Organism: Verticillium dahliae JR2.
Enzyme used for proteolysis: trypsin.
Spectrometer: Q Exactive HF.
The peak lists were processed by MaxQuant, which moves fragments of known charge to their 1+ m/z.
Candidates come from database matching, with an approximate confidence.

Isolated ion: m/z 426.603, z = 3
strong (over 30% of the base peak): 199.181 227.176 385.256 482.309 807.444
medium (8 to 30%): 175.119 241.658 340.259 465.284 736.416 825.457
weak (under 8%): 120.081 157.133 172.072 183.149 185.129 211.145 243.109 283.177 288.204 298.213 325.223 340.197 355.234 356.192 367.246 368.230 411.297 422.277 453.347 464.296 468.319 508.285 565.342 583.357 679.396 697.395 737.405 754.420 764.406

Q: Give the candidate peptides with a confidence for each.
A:
- LILIAGNTPPLR (prob. 99%)

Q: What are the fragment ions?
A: y1 +R (175.119); y2 +L (288.204); y3 +P (385.256); y4 +P (482.309); y4²⁺ (241.658); y5 +T (583.357); y6 +N (697.395); y7 +G (754.420); y8 +A (825.457); b2 +LI (227.176); b3 +L (340.259); b4 +I (453.347); y3-H2O (367.246); y3-NH3 (368.230); y4-H2O (464.296); y4-NH3 (465.284); y5-H2O (565.342); y5-H2O²⁺ (283.177); y6-H2O²⁺ (340.197); y7-H2O (736.416); y8-H2O (807.444); a2 (199.181); IA-CO internal (157.133); GN internal (172.072); PL-CO internal (183.149); IA internal (185.129); PL internal (211.145); AGN internal (243.109); LIA internal (298.213); LIAG internal (355.234); IAGN internal (356.192); ILIA internal (411.297)

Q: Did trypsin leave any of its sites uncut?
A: None.

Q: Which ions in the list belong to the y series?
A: y1, y2, y3, y4, y5, y6, y7 and y8.

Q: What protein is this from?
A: Ribosomal protein eL8/eL30/eS12/Gadd45 domain-containing protein (BJF96_g7222, A0A2J8F5I0), residues 45 to 56.

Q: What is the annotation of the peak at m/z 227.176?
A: The ion b2 gives the peak at m/z 227.176; it corresponds to the first 2 residues (LI), charge 1+.